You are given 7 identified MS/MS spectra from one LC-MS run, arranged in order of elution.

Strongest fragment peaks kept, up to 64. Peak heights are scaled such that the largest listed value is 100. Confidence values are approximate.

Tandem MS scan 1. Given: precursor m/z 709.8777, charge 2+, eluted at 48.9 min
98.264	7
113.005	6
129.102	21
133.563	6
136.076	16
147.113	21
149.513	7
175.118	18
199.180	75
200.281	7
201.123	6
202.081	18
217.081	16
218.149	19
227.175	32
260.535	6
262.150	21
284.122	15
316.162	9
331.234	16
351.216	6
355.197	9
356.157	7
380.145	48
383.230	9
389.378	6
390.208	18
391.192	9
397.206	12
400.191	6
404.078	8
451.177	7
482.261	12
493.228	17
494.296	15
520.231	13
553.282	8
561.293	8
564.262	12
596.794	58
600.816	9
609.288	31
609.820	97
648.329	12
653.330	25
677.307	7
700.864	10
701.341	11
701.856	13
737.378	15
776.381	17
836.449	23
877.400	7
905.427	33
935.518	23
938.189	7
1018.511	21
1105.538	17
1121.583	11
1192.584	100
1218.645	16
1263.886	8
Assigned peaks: 175.118 -> y1; 262.150 -> y2; 391.192 -> y3; 520.231 -> y4; 648.329 -> y5; 776.381 -> y6; 905.427 -> y7; 1018.511 -> y8; 1105.538 -> y9; 553.282 -> y9^2; 1192.584 -> y10; 596.794 -> y10^2; 653.330 -> y11^2; 227.175 -> b2; 383.230 -> b4-18; 199.180 -> a2; 700.864 -> p-18^2; 201.123 -> internal-IS; 217.081 -> internal-ES
Interpretation: IISSIEQKEESR
How sure: 99%
Mods: none | Error: -0.3 ppm | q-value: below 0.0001 | Observed mass: 1417.741 Da
Probably mixed in: SNPGEVVKPDSYK (2+), giving 147.113 -> y1; 202.081 -> b2; 356.157 -> b4; 397.206 -> y3; 609.288 -> y5; 737.378 -> y6; 836.449 -> y7; 935.518 -> y8; 1121.583 -> y10

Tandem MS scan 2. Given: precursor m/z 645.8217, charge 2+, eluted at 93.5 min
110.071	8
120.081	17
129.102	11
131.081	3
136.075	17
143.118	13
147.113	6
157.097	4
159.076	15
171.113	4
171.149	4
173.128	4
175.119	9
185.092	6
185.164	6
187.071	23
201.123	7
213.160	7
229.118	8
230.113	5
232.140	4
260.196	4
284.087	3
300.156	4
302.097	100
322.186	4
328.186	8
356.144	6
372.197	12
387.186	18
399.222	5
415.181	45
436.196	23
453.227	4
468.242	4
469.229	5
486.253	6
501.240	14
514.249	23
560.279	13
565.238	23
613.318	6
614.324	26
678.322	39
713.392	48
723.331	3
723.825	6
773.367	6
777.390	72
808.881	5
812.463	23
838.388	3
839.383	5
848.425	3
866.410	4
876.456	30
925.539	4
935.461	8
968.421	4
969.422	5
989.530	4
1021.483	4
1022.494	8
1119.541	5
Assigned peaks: 175.119 -> y1; 232.140 -> y2; 436.196 -> y4; 565.238 -> y5; 678.322 -> y6; 777.390 -> y7; 876.456 -> y8; 187.071 -> b2; 302.097 -> b3; 415.181 -> b4; 514.249 -> b5; 613.318 -> b6; 372.197 -> y4-64; 501.240 -> y5-64; 614.324 -> y6-64; 713.392 -> y7-64; 812.463 -> y8-64; 925.539 -> y9-64; 284.087 -> b3-18; 159.076 -> a2; 387.186 -> a4; 486.253 -> a5; 185.164 -> internal-LV-28; 201.123 -> internal-DL-28; 213.160 -> internal-LV; 229.118 -> internal-DL; 300.156 -> internal-ADL; 328.186 -> internal-DLV; 399.222 -> internal-ADLV
Interpretation: DADLVVLEGM[+15.9949]GR
How sure: 99%
Mods: oxidation on M10 | Error: +0.2 ppm | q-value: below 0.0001 | Observed mass: 1289.629 Da

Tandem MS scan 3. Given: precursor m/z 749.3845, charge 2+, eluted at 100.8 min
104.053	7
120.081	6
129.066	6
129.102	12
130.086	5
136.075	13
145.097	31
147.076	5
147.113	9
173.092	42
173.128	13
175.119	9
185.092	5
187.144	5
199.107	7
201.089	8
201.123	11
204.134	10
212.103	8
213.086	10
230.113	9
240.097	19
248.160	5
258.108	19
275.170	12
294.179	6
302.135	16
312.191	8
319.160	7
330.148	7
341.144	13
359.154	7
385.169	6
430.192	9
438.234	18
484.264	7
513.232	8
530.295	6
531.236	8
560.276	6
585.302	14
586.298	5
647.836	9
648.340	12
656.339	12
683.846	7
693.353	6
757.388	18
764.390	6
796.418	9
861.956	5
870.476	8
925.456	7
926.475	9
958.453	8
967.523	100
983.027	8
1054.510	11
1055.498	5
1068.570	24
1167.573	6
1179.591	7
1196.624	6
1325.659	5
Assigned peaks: 147.113 -> y1; 204.134 -> y2; 275.170 -> y3; 438.234 -> y4; 585.302 -> y5; 656.339 -> y6; 757.388 -> y7; 870.476 -> y8; 967.523 -> y9; 484.264 -> y9^2; 1068.570 -> y10; 1196.624 -> y11; 1325.659 -> y12; 173.092 -> b2; 302.135 -> b3; 430.192 -> b4; 531.236 -> b5; 129.102 -> y1-18; 130.086 -> y1-17; 513.232 -> b5-18; 145.097 -> a2; 129.066 -> internal-AG; 199.107 -> internal-TP; 212.103 -> internal-QT-18; 230.113 -> internal-QT; 240.097 -> internal-EQ-18; 258.108 -> internal-EQ; 294.179 -> internal-TPL-18; 312.191 -> internal-TPL; 341.144 -> internal-EQT-18; 359.154 -> internal-EQT; 530.295 -> internal-PLTAF; 120.081 -> imm(F); 136.075 -> imm(Y)
Interpretation: TAEQTPLTAFYAGK
How sure: 99%
Mods: none | Error: +2.2 ppm | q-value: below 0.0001 | Observed mass: 1496.754 Da
Probably mixed in: MPTLEEYGTNLTK (2+), giving 248.160 -> y2; 330.148 -> b3; 796.418 -> y7; 925.456 -> y8; 1054.510 -> y9

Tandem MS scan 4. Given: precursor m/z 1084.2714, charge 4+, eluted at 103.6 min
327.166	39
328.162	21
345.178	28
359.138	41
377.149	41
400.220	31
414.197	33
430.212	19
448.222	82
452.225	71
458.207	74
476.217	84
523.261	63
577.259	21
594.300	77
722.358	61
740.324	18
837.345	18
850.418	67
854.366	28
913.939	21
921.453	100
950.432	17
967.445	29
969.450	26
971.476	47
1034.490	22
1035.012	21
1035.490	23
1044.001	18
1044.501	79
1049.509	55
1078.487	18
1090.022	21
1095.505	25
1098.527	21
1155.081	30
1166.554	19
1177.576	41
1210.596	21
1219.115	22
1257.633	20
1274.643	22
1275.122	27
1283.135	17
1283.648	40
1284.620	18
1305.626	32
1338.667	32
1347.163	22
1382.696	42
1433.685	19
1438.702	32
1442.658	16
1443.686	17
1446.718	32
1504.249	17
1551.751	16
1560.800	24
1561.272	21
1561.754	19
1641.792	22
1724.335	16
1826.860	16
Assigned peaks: 452.225 -> y4; 523.261 -> y5; 594.300 -> y6; 722.358 -> y7; 850.418 -> y8; 921.453 -> y9; 1049.509 -> y10; 1177.576 -> y11; 1305.626 -> y12; 1433.685 -> y13; 1561.754 -> y14; 1826.860 -> y16; 913.939 -> y16^2; 1098.527 -> y19^2; 1155.081 -> y20^2; 1219.115 -> y21^2; 1283.135 -> y22^2; 1347.163 -> y23^2; 1382.696 -> y24^2; 1446.718 -> y25^2; 1641.792 -> y28^2; 377.149 -> b4; 476.217 -> b5; 1442.658 -> b13; 969.450 -> y17-17^2; 1090.022 -> y19-17^2; 1210.596 -> y21-17^2; 1338.667 -> y23-17^2; 1551.751 -> y27-17^2; 359.138 -> b4-18; 458.207 -> b5-18; 448.222 -> a5; 328.162 -> internal-QAQ; 414.197 -> internal-PTNT; 577.259 -> internal-PTNTY; 740.324 -> internal-PTNTYY; 1283.648 -> y22^2 isotope
Interpretation: TMSGVPTNTYYNLQAQQQLQLQHQQQQQQAQQAAGGYR
How sure: 99%
Mods: none | Error: -2.7 ppm | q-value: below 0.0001 | Observed mass: 4333.056 Da

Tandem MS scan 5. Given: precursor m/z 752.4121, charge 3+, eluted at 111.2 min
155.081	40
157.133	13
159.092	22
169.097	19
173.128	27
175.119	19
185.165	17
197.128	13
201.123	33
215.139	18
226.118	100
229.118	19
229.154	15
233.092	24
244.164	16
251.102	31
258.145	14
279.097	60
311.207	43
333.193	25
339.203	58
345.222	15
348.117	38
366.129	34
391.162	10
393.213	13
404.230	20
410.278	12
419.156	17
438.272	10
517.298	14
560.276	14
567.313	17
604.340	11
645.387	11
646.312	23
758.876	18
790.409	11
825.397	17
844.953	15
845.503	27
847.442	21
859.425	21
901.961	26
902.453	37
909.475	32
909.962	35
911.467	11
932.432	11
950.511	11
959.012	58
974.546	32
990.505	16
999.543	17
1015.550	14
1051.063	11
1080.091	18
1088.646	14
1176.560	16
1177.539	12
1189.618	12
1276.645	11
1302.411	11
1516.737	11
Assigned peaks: 517.298 -> y4; 645.387 -> y5; 845.503 -> y7; 974.546 -> y8; 844.953 -> y14^2; 909.475 -> y15^2; 959.012 -> y16^2; 1015.550 -> y17^2; 1051.063 -> y18^2; 155.081 -> b2; 226.118 -> b3; 339.203 -> b4; 438.272 -> b5; 567.313 -> b6; 825.397 -> b8; 311.207 -> a4; 410.278 -> a5
Interpretation: PGAIVEEEKSQIESIKEQLK
How sure: 99%
Mods: none | Error: +3.9 ppm | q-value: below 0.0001 | Observed mass: 2254.214 Da

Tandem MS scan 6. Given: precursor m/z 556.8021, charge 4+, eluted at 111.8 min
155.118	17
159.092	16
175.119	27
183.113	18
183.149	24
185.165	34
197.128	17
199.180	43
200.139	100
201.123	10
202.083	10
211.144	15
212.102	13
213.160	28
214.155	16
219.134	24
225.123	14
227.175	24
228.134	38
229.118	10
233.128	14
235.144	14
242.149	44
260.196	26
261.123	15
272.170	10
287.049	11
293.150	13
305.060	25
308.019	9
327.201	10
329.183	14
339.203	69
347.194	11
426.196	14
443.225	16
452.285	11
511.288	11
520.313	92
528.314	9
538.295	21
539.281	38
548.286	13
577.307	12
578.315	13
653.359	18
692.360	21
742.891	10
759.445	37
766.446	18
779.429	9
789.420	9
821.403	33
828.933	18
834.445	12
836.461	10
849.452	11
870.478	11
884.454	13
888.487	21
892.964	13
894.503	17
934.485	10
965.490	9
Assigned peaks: 260.196 -> y2; 520.313 -> y4; 692.360 -> y6; 821.403 -> y7; 934.485 -> y8; 742.891 -> y13^2; 828.933 -> y15^2; 892.964 -> y16^2; 228.134 -> b2; 327.201 -> b3; 884.454 -> y16-17^2; 200.139 -> a2
Interpretation: NLVLQTAGHKDLLEGDPYLK
How sure: 90%
Mods: none | Error: -4.8 ppm | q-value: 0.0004 | Observed mass: 2223.179 Da

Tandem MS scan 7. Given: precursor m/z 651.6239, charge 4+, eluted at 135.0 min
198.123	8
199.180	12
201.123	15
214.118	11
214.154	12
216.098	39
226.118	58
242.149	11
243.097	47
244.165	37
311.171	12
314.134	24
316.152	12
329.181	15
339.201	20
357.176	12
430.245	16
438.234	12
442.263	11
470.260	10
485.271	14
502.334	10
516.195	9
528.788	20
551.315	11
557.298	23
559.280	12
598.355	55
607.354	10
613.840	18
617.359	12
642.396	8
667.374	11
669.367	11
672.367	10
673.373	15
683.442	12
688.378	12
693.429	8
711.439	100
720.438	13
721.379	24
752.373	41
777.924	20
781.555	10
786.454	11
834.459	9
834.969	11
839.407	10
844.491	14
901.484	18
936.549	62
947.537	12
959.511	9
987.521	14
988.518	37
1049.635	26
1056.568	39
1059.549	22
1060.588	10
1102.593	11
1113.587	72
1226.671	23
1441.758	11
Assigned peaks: 502.334 -> y4; 617.359 -> y5; 844.491 -> y7; 959.511 -> y8; 1056.568 -> y9; 528.788 -> y9^2; 1113.587 -> y10; 557.298 -> y10^2; 1226.671 -> y11; 613.840 -> y11^2; 1441.758 -> y13; 721.379 -> y13^2; 777.924 -> y14^2; 834.459 -> y15^2; 485.271 -> b4; 598.355 -> b5; 711.439 -> b6; 936.549 -> b8; 1049.635 -> b9; 693.429 -> b6-18; 683.442 -> a6; 198.123 -> internal-PQ-28; 201.123 -> internal-IS; 214.154 -> internal-LQ-28; 216.098 -> internal-SQ; 226.118 -> internal-PQ; 242.149 -> internal-LQ; 311.171 -> internal-ISQ-18; 329.181 -> internal-ISQ; 339.201 -> internal-LPQ; 357.176 -> internal-LQD; 442.263 -> internal-QIIS; 470.260 -> internal-LQDI; 667.374 -> internal-PQIISQ; 834.969 -> y15^2 isotope
Interpretation: KLQDILPQIISQLGPDNLDNLKK
How sure: 99%
Mods: none | Error: -1.1 ppm | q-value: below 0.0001 | Organism: Arabidopsis thaliana | Observed mass: 2602.466 Da

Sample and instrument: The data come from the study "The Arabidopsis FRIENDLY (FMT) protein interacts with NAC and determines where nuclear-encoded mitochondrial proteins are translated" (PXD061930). Taxonomy: Arabidopsis thaliana. Proteins were digested with trypsin. Data were collected on Q Exactive Plus.